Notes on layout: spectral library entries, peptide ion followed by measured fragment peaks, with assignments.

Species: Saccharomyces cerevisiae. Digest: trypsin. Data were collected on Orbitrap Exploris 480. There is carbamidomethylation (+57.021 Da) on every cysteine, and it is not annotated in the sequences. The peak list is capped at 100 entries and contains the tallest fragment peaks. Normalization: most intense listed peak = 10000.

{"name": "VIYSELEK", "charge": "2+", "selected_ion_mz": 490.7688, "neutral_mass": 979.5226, "peakList": [[102.055, 139, "immonium E"], [129.102, 362, "y1-H2O"], [130.086, 219, "y1-NH3"], [136.076, 1443, "immonium Y"], [147.113, 716, "y1"], [185.165, 10000, "a2"], [199.072, 119, "internal SE-H2O"], [213.160, 1924, "b2"], [215.139, 169, "internal EL-CO"], [217.082, 343, "internal SE"], [223.108, 210, "internal YS-CO"], [233.092, 302, "internal YS-H2O"], [240.135, 272], [243.134, 387, "internal EL"], [249.161, 260, "internal IY-CO"], [251.102, 468, "internal YS"], [258.145, 798, "y2-H2O"], [276.156, 1138, "y2"], [277.155, 251, "internal IY"], [312.155, 104, "internal SEL-H2O"], [330.167, 491, "internal SEL"], [362.135, 1163, "internal YSE-H2O"], [372.177, 112, "internal ELE"], [380.146, 1322, "internal YSE"], [384.693, 130, "y6++"], [389.240, 1305, "y3"], [441.200, 123], [459.207, 358, "internal SELE"], [465.237, 295], [475.222, 226], [493.230, 721, "internal IYSE"], [500.268, 241, "y4-H2O"], [509.188, 158], [518.282, 578, "y4"], [577.255, 101], [594.279, 187], [604.261, 190], [605.316, 2228, "y5"], [622.271, 384], [750.369, 505, "y6-H2O"], [768.379, 9863, "y6"], [881.463, 1456, "y7"]]}
How sure: confident, 99%

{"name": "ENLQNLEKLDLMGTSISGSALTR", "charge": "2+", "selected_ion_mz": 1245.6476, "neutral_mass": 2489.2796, "peakList": [[101.071, 460, "immonium Q"], [129.102, 627], [175.119, 2375, "y1"], [200.140, 422, "internal NL-CO"], [226.082, 1317, "b2-H2O"], [228.134, 751, "internal NL"], [240.134, 460], [242.150, 983, "internal LQ"], [243.108, 1027, "internal QN"], [244.092, 3152, "b2"], [259.141, 411, "y2-NH3"], [276.167, 1255, "y2"], [294.145, 600], [296.088, 372], [311.171, 1137], [339.166, 2727, "b3-H2O"], [356.193, 2242, "internal NLQ"], [357.176, 2402, "b3"], [374.203, 737], [389.251, 871, "y3"], [450.196, 412], [460.288, 859, "y4"], [467.223, 1218, "b4-H2O"], [468.212, 974, "b4-NH3"], [485.234, 1777, "b4"], [536.248, 334], [547.320, 502, "y5"], [554.254, 356], [564.240, 468], [565.227, 585], [581.266, 1355, "b5-H2O"], [582.254, 1887, "b5-NH3"], [583.239, 578], [598.330, 458], [599.274, 1512, "b5"], [604.341, 1897, "y6"], [667.341, 644], [677.326, 326], [678.312, 718], [684.372, 478, "a6"], [691.374, 3892, "y7"], [694.354, 1986, "b6-H2O"], [695.343, 2703, "b6-NH3"], [712.364, 2206, "b6"], [730.379, 331], [804.457, 1072, "y8"], [806.354, 461], [807.357, 639], [823.400, 530, "b7-H2O"], [824.384, 1703, "b7-NH3"], [825.415, 1041], [825.944, 891], [841.403, 1032, "b7"], [890.469, 390], [891.490, 2822, "y9"], [947.009, 526], [952.478, 404, "b8-NH3"], [969.497, 380, "b8"], [992.538, 1447, "y10"], [1003.539, 650, "y19++"], [1004.034, 1494, "y19++ 13C"], [1031.545, 336, "y11-H2O"], [1049.559, 7461, "y11"], [1059.063, 611], [1059.557, 992], [1060.045, 657], [1064.573, 1017, "b9-H2O"], [1065.573, 1178, "b9-H2O 13C"], [1066.560, 543], [1067.586, 537], [1068.067, 1203], [1069.041, 338], [1082.585, 2197, "b9"], [1124.124, 487], [1124.606, 1721], [1163.583, 359, "y12-NH3"], [1179.619, 327], [1180.599, 4868, "y12"], [1181.604, 5215, "y12 13C"], [1183.594, 459], [1197.611, 2260, "b10"], [1224.142, 348], [1228.139, 1107], [1236.650, 1615, "precursor-H2O++"], [1237.144, 10000, "precursor-NH3++"], [1293.682, 4529, "y13"], [1310.694, 709, "b11"], [1311.694, 782, "b11 13C"], [1391.699, 356], [1408.715, 4810, "y14"], [1409.712, 5737, "y14 13C"], [1441.734, 446, "b12"], [1442.738, 505, "b12 13C"], [1521.799, 3767, "y15"], [1522.798, 4675, "y15 13C"], [1649.907, 1666], [1650.891, 2632], [1778.956, 964], [1779.937, 1833], [1893.030, 353]]}
How sure: confident, 99%

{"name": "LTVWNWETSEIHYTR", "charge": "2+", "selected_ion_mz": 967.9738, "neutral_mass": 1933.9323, "peakList": [[110.071, 421, "immonium H"], [127.087, 728], [130.065, 680], [132.080, 303], [142.123, 434], [159.092, 7656, "immonium W"], [170.061, 268], [173.129, 531, "internal TV-CO"], [175.119, 1676, "y1"], [183.113, 331, "internal TV-H2O"], [187.087, 520], [187.144, 1599, "a2"], [197.129, 3950, "b2-H2O"], [201.123, 526, "internal TV"], [214.098, 681], [215.139, 3081, "b2"], [251.176, 529], [258.160, 1254, "internal VW-CO"], [273.135, 1044, "internal WN-CO"], [276.167, 2236, "y2"], [284.103, 1919], [286.155, 1543, "internal VW"], [296.197, 7153, "b3-H2O"], [301.130, 4094, "internal WN"], [311.172, 301], [314.207, 595, "b3"], [316.129, 399, "internal WE"], [365.219, 429], [383.228, 503], [387.203, 630, "internal TVW"], [400.199, 1188, "internal VWN"], [414.212, 272, "internal IHY"], [430.171, 439, "internal NWE"], [439.230, 3628, "y3"], [455.265, 562], [470.178, 377], [472.293, 974, "a4"], [480.223, 381], [482.280, 298, "b4-H2O"], [487.207, 729, "internal WNW"], [497.250, 426], [500.286, 1520, "b4"], [501.251, 349], [501.282, 301], [551.301, 356], [559.264, 661, "y4-NH3"], [569.312, 815], [570.329, 314], [576.289, 5430, "y4"], [579.293, 433], [596.321, 560, "b5-H2O"], [597.307, 1013, "b5-NH3"], [599.222, 435], [614.331, 1146, "b5"], [616.237, 278], [652.803, 391, "y10-NH3++"], [653.295, 334], [661.315, 798, "y10++"], [666.302, 289], [669.317, 272], [670.310, 287], [689.374, 3101, "y5"], [709.825, 370, "y11-NH3++"], [718.334, 684, "y11++"], [755.390, 550], [765.371, 338], [783.385, 764, "b6-NH3"], [793.850, 309], [794.354, 557], [800.410, 667, "b6"], [802.860, 1503, "y12-NH3++"], [811.374, 958, "y12++"], [818.416, 1821, "y6"], [852.395, 537, "y13-NH3++"], [860.908, 287, "y13++"], [861.407, 441, "y13++ 13C"], [894.417, 269], [902.920, 328, "y14-NH3++"], [905.448, 4236, "y7"], [912.432, 443, "b7-NH3"], [950.454, 563], [959.464, 1239, "precursor-NH3++"], [962.462, 275], [988.484, 433, "y8-H2O"], [989.475, 462, "y8-NH3"], [1006.495, 8701, "y8"], [1117.526, 1199, "b9"], [1135.538, 10000, "y9"], [1303.607, 363, "y10-H2O"], [1304.595, 642, "y10-NH3"], [1321.617, 8081, "y10"], [1368.586, 333], [1417.676, 306], [1418.640, 1145, "y11-NH3"], [1435.664, 6104, "y11"], [1447.638, 307], [1604.710, 386, "y12-NH3"], [1621.748, 1785, "y12"], [1622.738, 2043, "y12 13C"], [1721.814, 277]]}
How sure: confident, 99%